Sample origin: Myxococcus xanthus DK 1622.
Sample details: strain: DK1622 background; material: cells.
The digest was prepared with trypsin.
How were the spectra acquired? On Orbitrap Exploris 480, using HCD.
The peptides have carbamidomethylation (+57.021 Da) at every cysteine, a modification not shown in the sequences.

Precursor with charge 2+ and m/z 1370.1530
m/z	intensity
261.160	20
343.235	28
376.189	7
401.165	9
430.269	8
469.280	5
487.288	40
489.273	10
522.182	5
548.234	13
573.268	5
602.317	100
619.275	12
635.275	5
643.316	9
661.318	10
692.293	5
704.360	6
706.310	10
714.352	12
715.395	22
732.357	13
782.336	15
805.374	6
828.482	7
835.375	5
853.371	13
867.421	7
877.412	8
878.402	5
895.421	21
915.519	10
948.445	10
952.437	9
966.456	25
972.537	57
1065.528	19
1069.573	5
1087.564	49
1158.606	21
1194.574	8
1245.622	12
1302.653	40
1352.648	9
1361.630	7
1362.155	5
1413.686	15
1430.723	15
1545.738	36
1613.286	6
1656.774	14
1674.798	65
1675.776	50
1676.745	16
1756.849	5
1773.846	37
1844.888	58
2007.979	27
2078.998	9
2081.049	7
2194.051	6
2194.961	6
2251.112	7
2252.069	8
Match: no confident match